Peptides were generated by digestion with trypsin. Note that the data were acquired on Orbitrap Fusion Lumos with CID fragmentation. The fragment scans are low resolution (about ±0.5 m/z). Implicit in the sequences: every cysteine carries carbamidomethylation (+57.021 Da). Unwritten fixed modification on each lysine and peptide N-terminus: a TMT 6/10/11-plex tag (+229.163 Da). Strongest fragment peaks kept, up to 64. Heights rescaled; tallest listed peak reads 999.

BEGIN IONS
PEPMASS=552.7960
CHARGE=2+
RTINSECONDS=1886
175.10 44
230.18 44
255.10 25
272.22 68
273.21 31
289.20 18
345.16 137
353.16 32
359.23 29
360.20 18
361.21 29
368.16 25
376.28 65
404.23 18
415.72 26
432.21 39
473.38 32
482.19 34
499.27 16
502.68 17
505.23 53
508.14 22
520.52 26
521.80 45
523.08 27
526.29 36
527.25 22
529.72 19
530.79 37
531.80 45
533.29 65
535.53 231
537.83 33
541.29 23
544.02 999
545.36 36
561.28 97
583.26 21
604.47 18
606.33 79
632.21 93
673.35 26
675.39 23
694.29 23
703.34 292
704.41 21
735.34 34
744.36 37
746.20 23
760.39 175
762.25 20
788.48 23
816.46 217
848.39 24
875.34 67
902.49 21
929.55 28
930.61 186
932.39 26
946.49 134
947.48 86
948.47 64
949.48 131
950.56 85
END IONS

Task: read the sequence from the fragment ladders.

Charge 2+ and m/z 552.7960 put the neutral mass of the precursor at 1103.577 Da.

y fragments, read from the C-terminus, starting with one water and one proton (19.018):
y1 175.10: +156.08 = R
y2 289.20: +114.10 = N
y ion 673.35: +384.15 = residues not identified by this step
y ion 760.39: +87.04 = S
MH+ exceeds the last y ion by 344.19, corresponding to D with the terminal +229.16

The b ladder begins at 1.007 (a proton) and is read from the N-terminus:
b1 345.16: +344.15 = D with the terminal +229.16
b2 432.21: +87.05 = S
b3 561.28: +129.07 = E
b4 632.21: +70.93 = A
b5 703.34: +71.13 = A
b6 816.46: +113.12 = L/I
b7 930.61: +114.15 = N
From the last b ion up to MH+ less water: 155.96 = R

The assignment is DSEAAINR, and calculation gives its mass as 1103.577 Da. The mass differences alone cannot distinguish L from I.

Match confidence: 99%
Peak labels: 175.10 = y1, 289.20 = y2, 673.35 = y6, 760.39 = y7, 345.16 = b1, 432.21 = b2, 561.28 = b3, 632.21 = b4, 703.34 = b5, 816.46 = b6, 930.61 = b7, 272.22 = y2-NH3, 526.29 = y5-H2O, 404.23 = a2, 533.29 = a3, 902.49 = a7, 544.02 = prec-H2O++, 704.41 = b5 13C